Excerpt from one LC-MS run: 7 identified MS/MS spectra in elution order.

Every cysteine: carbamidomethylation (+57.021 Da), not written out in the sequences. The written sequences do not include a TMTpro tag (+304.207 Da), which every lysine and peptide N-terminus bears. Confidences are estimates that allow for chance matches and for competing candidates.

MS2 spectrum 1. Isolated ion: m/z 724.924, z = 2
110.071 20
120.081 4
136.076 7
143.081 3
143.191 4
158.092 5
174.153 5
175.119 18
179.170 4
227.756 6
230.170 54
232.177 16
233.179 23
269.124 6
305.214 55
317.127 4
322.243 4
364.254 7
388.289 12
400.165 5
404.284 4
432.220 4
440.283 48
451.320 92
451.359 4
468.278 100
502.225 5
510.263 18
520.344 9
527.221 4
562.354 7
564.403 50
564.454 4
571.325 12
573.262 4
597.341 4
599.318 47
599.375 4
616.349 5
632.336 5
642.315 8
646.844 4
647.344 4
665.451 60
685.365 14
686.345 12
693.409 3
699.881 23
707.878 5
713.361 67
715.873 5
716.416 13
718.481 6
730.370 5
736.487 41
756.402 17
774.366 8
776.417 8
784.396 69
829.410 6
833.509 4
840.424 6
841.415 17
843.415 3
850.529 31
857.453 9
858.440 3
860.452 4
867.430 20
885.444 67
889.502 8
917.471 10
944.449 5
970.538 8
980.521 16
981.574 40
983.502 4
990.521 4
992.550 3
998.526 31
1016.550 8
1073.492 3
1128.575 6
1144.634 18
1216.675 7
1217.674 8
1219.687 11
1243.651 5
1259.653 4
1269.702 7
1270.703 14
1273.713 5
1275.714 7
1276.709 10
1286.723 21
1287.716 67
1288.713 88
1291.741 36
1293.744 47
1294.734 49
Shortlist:
- YMNATLK | 99%
PTMs: only the fixed ones
Explained intensity: 52%
Measured neutral mass: 1447.833 Da
Order not shown by the fragments: none
Annotated peaks: 468.278 [b1], 451.320 [y1], 784.396 [b4], 713.361 [b3], 885.444 [b5], 665.451 [y3], 305.214 [intact tag], 564.403 [y2], 440.283 [a1], 599.318 [b2], 736.487 [y4], 981.574 [y6], 998.526 [b6], 850.529 [y5], 867.430 [b5-H2O], 756.402 [a4], 980.521 [b6-H2O], 685.365 [a3], 716.416 [precursor-NH3^2], 571.325 [a2], 857.453 [a5], 970.538 [a6], 136.076 [imm(Y)], 718.481 [y4-H2O], 833.509 [y5-NH3], 317.127 [int(MNA)]

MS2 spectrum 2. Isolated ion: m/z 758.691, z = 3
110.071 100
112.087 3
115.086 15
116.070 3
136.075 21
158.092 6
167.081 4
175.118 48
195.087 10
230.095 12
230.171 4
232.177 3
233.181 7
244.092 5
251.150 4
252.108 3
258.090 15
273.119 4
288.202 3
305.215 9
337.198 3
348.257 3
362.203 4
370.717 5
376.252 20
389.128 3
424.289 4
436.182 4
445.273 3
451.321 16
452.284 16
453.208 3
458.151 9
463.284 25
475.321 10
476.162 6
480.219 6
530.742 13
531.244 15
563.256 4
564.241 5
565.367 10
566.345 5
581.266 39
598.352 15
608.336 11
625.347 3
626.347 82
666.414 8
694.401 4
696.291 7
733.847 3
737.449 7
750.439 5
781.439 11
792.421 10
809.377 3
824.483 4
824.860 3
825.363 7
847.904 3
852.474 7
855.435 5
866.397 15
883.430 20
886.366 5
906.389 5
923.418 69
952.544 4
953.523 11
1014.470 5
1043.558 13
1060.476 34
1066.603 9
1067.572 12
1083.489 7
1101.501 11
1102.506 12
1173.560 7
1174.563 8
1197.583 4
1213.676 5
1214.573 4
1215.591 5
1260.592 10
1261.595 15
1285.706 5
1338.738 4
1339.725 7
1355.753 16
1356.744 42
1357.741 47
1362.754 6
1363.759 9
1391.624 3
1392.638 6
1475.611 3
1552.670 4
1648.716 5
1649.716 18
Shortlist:
- ASYPCMSLHGGIDQYDR | 99%
PTMs: only the fixed ones
Explained intensity: 62%
Measured neutral mass: 2273.051 Da
Order not shown by the fragments: P4-C5, Y15-D16
Annotated peaks: 110.071 [imm(H)], 626.347 [b3], 923.418 [y8], 175.118 [y1], 581.266 [y4], 1060.476 [y9], 463.284 [b2], 136.075 [imm(Y)], 883.430 [b5], 376.252 [b1], 598.352 [a3], 258.090 [int(PC)], 531.244 [y9^2 M+1], 866.397 [y7], 530.742 [y9^2], 230.095 [int(PC-CO)], 1102.506 [b7 M+1], 608.336 [b3-H2O], 1101.501 [b7], 195.087 [int(HG)], 1260.592 [y11], 305.215 [intact tag], 1174.563 [y10 M+1], 1083.489 [b7-H2O], 696.291 [y5], 1173.560 [y10], 1392.638 [y12 M+1], 158.092 [y1-NH3], 476.162 [int(PCMS)], 1014.470 [b6], 1648.716 [y14], 244.092 [int(DQ)], 564.241 [y4-NH3], 906.389 [y15^2], 855.435 [a5], 273.119 [y2-NH3], 1214.573 [b8], 563.256 [y4-H2O], 436.182 [y3-NH3], 251.150 [int(LH)], 1391.624 [y12], 809.377 [y6], 252.108 [int(HGG)], 445.273 [b2-H2O], 348.257 [a1], 389.128 [int(PCM)], 453.208 [y3], 824.860 [y14^2], 112.087 [imm(R-NH3)]

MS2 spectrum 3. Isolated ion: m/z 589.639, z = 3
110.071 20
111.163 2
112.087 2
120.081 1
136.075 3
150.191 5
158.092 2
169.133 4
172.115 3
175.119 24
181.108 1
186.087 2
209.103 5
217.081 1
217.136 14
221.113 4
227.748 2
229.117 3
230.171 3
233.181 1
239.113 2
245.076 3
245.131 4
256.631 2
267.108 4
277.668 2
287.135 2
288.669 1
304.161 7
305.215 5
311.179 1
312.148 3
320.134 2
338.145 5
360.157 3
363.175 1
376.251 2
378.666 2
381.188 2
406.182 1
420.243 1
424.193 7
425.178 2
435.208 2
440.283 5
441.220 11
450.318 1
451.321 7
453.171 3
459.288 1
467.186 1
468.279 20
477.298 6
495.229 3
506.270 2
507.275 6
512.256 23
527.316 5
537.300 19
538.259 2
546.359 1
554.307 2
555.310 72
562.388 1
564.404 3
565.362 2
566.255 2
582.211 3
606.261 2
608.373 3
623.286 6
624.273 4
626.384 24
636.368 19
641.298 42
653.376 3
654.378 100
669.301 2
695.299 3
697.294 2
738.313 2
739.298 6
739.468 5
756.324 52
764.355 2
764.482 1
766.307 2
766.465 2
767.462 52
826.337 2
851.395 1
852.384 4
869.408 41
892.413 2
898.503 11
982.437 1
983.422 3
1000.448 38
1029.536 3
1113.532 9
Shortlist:
- YSVIMLDEAHER | 99%
PTMs: only the fixed ones
Explained intensity: 87%
Measured neutral mass: 1765.895 Da
Order not shown by the fragments: none
Annotated peaks: 654.378 [b3], 555.310 [b2], 767.462 [b4], 756.324 [y6], 641.298 [y5], 869.408 [y7], 1000.448 [y8], 175.119 [y1], 626.384 [a3], 512.256 [y4], 110.071 [imm(H)], 468.279 [b1], 636.368 [b3-H2O], 537.300 [b2-H2O], 217.136 [int(IM-CO)], 898.503 [b5], 441.220 [y3], 1113.532 [y9], 304.161 [y2], 424.193 [y3-NH3], 623.286 [y5-H2O], 739.298 [y6-NH3], 739.468 [a4], 209.103 [int(AH)], 338.145 [int(EAH)], 440.283 [a1], 305.215 [intact tag], 527.316 [a2], 221.113 [y3^2], 267.108 [int(HE)], 624.273 [y5-NH3], 245.131 [int(IM)], 852.384 [y7-NH3], 495.229 [y4-NH3], 229.117 [int(LD)], 453.171 [int(DEAH)], 360.157 [int(MLD)], 312.148 [y5-H2O^2], 136.075 [imm(Y)], 983.422 [y8-NH3], 245.076 [int(DE)], 435.208 [y7^2], 378.666 [y6^2], 158.092 [y1-NH3], 320.134 [int(EAH-H2O)], 112.087 [imm(R-NH3)], 256.631 [y4^2], 738.313 [y6-H2O], 239.113 [int(HE-CO)], 287.135 [y2-NH3], 181.108 [int(AH-CO)], 217.081 [int(DE-CO)], 467.186 [int(EAHE)], 982.437 [y8-H2O], 851.395 [y7-H2O]

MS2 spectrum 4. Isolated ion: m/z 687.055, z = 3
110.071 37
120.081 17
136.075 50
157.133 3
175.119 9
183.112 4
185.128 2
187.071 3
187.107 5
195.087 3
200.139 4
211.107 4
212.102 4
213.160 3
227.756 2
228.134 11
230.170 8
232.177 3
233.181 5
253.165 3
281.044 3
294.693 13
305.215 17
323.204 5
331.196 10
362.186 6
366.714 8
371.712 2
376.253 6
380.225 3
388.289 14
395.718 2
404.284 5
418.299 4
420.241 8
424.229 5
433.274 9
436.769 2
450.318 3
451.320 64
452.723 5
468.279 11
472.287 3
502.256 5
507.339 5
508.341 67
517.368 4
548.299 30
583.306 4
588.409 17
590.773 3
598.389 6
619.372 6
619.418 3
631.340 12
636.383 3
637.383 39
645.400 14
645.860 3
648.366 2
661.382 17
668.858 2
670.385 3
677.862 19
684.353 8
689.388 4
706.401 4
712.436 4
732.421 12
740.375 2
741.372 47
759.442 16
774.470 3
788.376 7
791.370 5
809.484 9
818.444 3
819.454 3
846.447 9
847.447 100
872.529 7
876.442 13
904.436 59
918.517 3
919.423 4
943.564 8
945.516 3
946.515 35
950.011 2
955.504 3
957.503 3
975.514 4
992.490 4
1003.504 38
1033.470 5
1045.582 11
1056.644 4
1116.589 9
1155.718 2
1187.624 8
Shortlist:
- DYTGYVLALNGHK | 99%
PTMs: only the fixed ones
Explained intensity: 40%
Measured neutral mass: 2058.143 Da
Order not shown by the fragments: none
Annotated peaks: 451.320 [y1], 904.436 [b5], 136.075 [imm(Y)], 741.372 [b4], 1003.504 [b6], 110.071 [imm(H)], 305.215 [intact tag], 759.442 [y4], 645.400 [y3], 876.442 [a5], 294.693 [y2^2], 1116.589 [b7], 1187.624 [b8], 420.241 [b1], 943.564 [y6], 684.353 [b3], 872.529 [y5], 323.204 [y3^2], 583.306 [b2], 975.514 [a6], 1056.644 [y7], 380.225 [y4^2], 472.287 [y6^2], 371.712 [y4-NH3^2], 436.769 [y5^2], 1155.718 [y8]

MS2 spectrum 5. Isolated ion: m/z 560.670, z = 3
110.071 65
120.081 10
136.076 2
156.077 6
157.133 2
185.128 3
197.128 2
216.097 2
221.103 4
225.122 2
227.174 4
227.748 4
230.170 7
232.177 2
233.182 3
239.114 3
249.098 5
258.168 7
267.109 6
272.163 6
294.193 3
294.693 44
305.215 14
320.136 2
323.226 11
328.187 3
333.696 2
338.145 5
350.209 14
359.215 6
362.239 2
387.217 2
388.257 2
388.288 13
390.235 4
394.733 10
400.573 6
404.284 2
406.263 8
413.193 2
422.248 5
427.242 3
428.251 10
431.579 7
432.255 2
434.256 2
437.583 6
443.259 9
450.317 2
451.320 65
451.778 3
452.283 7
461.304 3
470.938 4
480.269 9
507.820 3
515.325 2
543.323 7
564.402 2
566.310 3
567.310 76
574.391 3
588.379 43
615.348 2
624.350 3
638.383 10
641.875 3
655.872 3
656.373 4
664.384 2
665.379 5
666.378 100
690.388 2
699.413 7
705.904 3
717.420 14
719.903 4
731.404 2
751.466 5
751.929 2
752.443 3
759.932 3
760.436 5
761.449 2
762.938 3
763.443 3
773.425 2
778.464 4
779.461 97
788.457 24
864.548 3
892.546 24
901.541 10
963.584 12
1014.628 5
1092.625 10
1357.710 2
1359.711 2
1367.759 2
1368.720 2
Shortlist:
- FDVLLAEHK | 99%
PTMs: only the fixed ones
Explained intensity: 74%
Measured neutral mass: 1678.988 Da
Order not shown by the fragments: none
Annotated peaks: 666.378 [b3], 779.461 [b4], 567.310 [b2], 451.320 [y1], 110.071 [imm(H)], 294.693 [y2^2], 588.379 [y2], 892.546 [b5], 788.457 [y4], 305.215 [intact tag], 717.420 [y3], 350.209 [y3-H2O^2], 963.584 [b6], 901.541 [y5], 1092.625 [b7], 394.733 [y4^2], 638.383 [a3], 120.081 [imm(F)], 452.283 [b1], 699.413 [y3-H2O], 359.215 [y3^2], 267.109 [int(EH)], 751.466 [a4], 249.098 [int(EH-H2O)], 338.145 [int(AEH)], 1014.628 [y6], 227.174 [int(LL)], 185.128 [int(LA)], 239.114 [int(EH-CO)], 328.187 [int(DVL)], 864.548 [a5], 507.820 [y6^2], 157.133 [int(LA-CO)], 761.449 [b4-H2O], 615.348 [b8^2], 320.136 [int(AEH-H2O)]

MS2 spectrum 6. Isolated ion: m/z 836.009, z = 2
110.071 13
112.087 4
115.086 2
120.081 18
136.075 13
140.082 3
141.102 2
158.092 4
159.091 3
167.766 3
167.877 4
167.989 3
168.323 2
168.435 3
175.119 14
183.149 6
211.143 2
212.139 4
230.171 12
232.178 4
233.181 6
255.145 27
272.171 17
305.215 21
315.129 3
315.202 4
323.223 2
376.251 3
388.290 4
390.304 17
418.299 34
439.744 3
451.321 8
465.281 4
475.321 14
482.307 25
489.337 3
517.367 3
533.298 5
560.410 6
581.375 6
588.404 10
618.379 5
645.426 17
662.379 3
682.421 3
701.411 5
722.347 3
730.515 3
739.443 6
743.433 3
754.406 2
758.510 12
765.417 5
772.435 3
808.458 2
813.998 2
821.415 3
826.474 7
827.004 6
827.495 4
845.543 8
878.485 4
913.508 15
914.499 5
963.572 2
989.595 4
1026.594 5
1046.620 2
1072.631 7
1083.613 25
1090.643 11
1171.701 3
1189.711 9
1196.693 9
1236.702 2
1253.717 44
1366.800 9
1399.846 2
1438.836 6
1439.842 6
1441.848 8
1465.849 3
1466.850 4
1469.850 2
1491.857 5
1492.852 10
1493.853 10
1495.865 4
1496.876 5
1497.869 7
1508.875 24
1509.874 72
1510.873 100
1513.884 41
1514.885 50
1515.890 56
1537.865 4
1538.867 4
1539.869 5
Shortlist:
- LGLGISSGTVPIPR | 99%
PTMs: only the fixed ones
Explained intensity: 40%
Measured neutral mass: 1670.003 Da
Order not shown by the fragments: P11-I12
Annotated peaks: 1253.717 [y13], 418.299 [b1], 255.145 [y2-NH3], 1083.613 [y11], 482.307 [y4], 305.215 [intact tag], 645.426 [b4], 390.304 [a1], 272.171 [y2], 913.508 [y9], 475.321 [b2], 175.119 [y1], 758.510 [b5], 1090.643 [b9], 588.404 [b3], 1189.711 [b10], 1196.693 [y12], 845.543 [b6], 826.474 [y8], 1072.631 [b9-H2O], 739.443 [y7], 827.004 [precursor-H2O^2], 560.410 [a3], 581.375 [y5], 1026.594 [y10], 533.298 [y11-H2O^2], 112.087 [imm(R-NH3)], 158.092 [y1-NH3], 827.495 [precursor-NH3^2], 465.281 [y4-NH3], 989.595 [b8], 1171.701 [b10-H2O], 730.515 [a5], 682.421 [y6], 1399.846 [b12], 1236.702 [y13-NH3], 808.458 [y8-H2O]

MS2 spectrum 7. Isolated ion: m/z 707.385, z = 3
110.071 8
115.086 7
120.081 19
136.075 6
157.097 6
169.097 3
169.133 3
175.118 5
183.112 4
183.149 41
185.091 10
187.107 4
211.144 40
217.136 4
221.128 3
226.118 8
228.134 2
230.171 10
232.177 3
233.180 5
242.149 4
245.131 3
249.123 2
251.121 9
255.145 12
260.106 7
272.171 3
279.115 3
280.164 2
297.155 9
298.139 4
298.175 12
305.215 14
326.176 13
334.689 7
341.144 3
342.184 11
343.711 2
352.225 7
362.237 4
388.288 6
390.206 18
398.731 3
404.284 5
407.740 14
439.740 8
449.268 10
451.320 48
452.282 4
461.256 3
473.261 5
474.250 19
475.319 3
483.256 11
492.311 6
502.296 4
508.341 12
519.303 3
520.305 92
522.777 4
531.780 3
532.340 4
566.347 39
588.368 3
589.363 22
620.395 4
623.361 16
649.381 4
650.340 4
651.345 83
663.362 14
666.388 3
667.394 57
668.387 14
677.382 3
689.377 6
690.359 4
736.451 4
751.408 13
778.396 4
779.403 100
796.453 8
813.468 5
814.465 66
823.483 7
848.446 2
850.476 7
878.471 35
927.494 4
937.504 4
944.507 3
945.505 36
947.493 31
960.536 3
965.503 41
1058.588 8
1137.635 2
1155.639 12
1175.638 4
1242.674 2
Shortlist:
- GSAMQVSPLMFTDK | 99%
PTMs: only the fixed ones
Explained intensity: 72%
Measured neutral mass: 2119.133 Da
Order not shown by the fragments: none
Annotated peaks: 779.403 [b5], 520.305 [b3], 651.345 [b4], 814.465 [y4], 667.394 [y3], 451.320 [y1], 965.503 [b7], 183.149 [int(PL-CO)], 211.144 [int(PL)], 566.347 [y2], 945.505 [y5], 878.471 [b6], 947.493 [b7-H2O], 120.081 [imm(F)], 305.215 [intact tag], 751.408 [a5], 298.175 [int(SPL)], 1155.639 [y7], 342.184 [int(PLM)], 449.268 [b2], 185.091 [int(SP)], 251.121 [int(MF-CO)], 1058.588 [y6], 796.453 [y4-H2O], 850.476 [a6], 260.106 [int(MQ)], 157.097 [int(SP-CO)], 492.311 [a3], 473.261 [y5^2], 927.494 [y5-H2O], 187.107 [int(VS)], 217.136 [int(LM-CO)], 937.504 [a7], 362.237 [b1], 502.296 [b3-H2O], 649.381 [y3-H2O], 1175.638 [b9], 169.097 [int(VS-H2O)], 398.731 [y4-H2O^2], 279.115 [int(MF)], 245.131 [int(LM)], 221.128 [int(FT-CO)], 1137.635 [y7-H2O], 249.123 [int(FT)], 280.164 [int(SPL-H2O)], 228.134 [int(QV)], 1242.674 [y8]

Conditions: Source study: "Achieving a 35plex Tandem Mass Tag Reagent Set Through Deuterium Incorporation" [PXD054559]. The sample was sourced from Homo sapiens. Conditions of this sample: material: cells. The peptides result from digestion with trypsin. Peptide fragmentation: HCD.